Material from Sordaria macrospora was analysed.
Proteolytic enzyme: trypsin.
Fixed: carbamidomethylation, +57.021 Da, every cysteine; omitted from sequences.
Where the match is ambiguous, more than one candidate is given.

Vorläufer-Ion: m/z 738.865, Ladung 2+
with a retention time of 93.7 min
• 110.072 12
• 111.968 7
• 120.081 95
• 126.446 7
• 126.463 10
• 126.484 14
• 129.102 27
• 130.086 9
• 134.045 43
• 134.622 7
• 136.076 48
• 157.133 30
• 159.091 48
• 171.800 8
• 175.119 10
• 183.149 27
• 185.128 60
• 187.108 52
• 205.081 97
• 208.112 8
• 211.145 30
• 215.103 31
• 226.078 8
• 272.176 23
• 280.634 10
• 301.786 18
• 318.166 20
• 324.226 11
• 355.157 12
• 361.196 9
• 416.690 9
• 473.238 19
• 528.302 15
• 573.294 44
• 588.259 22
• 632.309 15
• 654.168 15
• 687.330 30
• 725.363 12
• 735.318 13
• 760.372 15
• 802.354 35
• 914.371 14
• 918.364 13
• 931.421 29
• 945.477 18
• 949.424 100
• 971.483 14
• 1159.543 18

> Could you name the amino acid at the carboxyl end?
Aspartate (D).

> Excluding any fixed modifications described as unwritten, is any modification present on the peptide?
No, none to report.

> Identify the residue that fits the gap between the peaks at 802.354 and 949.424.
The residue matching the gap of 147.070 is phenylalanine (F), residue mass 147.068.

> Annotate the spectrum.
- y1 +D, 134.045
- y2 +A, 205.081
- y3 +I, 318.166
- y5 +PI, 528.302
- b2 +DV, 215.103
- b6, 588.259
- b7 +V, 687.330
- b8 +D, 802.354
- b9 +F, 949.424
- b4-18, 355.157
- b9-18, 931.421
- a2, 187.108
- IA-28 internal, 157.133
- PI-28 internal, 183.149
- IA internal, 185.128
- PI internal, 211.145
- PII internal, 324.226
- DFPI internal, 473.238
- imm(F), 120.081

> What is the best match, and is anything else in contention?
DVTGSQVDFPIIAD
Certainty: near certain